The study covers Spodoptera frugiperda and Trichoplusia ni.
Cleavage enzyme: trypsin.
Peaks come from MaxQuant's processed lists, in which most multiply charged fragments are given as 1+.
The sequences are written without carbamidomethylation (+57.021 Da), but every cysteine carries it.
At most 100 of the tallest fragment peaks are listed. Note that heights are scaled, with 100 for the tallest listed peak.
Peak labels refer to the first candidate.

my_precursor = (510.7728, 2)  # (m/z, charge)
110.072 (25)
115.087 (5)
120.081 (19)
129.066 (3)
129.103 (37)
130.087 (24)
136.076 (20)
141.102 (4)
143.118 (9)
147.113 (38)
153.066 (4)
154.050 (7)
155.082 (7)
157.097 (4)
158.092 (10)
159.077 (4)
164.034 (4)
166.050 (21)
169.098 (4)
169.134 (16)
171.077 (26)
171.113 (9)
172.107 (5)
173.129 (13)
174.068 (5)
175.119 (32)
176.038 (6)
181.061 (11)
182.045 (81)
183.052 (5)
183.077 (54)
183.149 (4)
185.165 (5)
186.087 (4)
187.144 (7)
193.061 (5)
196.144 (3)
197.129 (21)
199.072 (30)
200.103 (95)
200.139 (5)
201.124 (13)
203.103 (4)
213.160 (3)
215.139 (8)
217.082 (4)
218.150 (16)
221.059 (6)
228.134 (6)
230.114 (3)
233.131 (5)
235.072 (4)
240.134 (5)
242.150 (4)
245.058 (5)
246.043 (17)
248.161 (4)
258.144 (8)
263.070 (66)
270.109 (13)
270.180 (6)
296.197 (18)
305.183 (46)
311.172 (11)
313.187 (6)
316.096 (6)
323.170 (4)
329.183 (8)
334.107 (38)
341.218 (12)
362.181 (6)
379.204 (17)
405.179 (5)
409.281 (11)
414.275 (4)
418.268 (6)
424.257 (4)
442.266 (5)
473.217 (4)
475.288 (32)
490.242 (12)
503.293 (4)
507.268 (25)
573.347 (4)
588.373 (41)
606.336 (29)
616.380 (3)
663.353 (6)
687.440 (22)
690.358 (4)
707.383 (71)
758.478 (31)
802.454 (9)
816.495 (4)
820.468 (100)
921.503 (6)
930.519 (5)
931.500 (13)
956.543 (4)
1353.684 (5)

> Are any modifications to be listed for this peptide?
Yes; oxidation on M2.

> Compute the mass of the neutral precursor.
(m/z − 1.00728) × 2 = 1019.531 Da.

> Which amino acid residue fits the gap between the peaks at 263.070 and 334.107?
Here the gap is 71.037, a match for alanine (A) with its residue mass of 71.037.

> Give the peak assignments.
147.11: y1, 218.15: y2, 305.18: y3, 418.27: y4, 475.29: y5, 588.37: y6, 687.44: y7, 758.48: y8, 263.07: b2, 334.11: b3, 129.10: y1-H2O, 130.09: y1-NH3, 200.14: y2-H2O, 201.12: y2-NH3, 199.07: b2-CH4SO, 245.06: b2-H2O, 270.11: b3-CH4SO, 316.10: b3-H2O, 240.13: internal-GIS-H2O, 258.14: internal-GIS, 270.18: internal-VLG, 329.18: internal-GISA, 341.22: internal-AVLG

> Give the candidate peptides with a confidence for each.
DM[Oxidation]AVLGISAK (99%)

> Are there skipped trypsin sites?
No missed sites.

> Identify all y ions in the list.
y1, y2, y3, y4, y5, y6, y7 and y8.